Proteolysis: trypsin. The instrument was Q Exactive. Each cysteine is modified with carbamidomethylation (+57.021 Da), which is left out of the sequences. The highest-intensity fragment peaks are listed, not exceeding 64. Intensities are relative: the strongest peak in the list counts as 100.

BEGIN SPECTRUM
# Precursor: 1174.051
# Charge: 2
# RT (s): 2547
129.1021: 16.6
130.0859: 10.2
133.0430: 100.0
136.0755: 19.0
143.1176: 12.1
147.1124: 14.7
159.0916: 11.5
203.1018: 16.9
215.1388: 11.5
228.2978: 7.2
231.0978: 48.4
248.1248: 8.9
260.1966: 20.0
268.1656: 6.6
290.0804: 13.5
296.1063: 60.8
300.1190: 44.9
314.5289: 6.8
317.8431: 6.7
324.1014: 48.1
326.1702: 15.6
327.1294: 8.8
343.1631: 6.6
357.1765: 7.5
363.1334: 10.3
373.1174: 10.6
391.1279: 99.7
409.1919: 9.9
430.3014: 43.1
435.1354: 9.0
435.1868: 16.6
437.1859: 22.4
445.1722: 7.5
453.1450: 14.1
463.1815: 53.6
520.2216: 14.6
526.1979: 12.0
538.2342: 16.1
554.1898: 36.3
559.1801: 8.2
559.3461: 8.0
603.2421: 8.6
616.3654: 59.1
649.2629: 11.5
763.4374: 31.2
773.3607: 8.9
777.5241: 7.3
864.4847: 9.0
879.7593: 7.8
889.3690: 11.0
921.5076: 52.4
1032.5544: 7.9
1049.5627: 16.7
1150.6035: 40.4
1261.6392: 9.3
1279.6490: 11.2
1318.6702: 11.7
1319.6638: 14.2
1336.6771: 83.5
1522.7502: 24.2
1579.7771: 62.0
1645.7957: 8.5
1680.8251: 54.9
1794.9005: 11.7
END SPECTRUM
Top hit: TECYITGWGETQGTFGEGLLK (secure, 99%)
Formula: C104H155N25O35S
Matched intensity: 80%
Cleavages seen: 18 of 20
Precursor neutral mass: 2346.087 Da
Stretches of unproven order: T1-E2, G18-L19
Matched peaks: 129.1021 is y1-H2O+, 130.0859 is y1-NH3+, 133.0430 is immonium C(cam), 136.0755 is immonium Y, 147.1124 is y1+, 159.0916 is immonium W, 203.1018 is a2+, 215.1388 is internal-IT, 231.0978 is b2+, 260.1966 is y2+, 290.0804 is internal-EC, 296.1063 is internal-CY-CO, 324.1014 is internal-CY, 357.1765 is internal-GEGL, 363.1334 is a3+, 373.1174 is b3-H2O+, 391.1279 is b3+, 430.3014 is y4+, 435.1354 is internal-ECY-H2O, 435.1868 is internal-TFGE, 437.1859 is internal-CYI, 453.1450 is internal-ECY, 526.1979 is a4+, 538.2342 is internal-CYIT, 554.1898 is b4+, 559.3461 is y5+, 616.3654 is y6+, 649.2629 is b5-H2O+, 763.4374 is y7+, 864.4847 is y8+, 921.5076 is y9+, 1049.5627 is y10+, 1150.6035 is y11+, 1261.6392 is y12-H2O+, 1279.6490 is y12+, 1318.6702 is y13-H2O+, 1319.6638 is y13-NH3+, 1336.6771 is y13+, 1522.7502 is y14+, 1579.7771 is y15+, 1680.8251 is y16+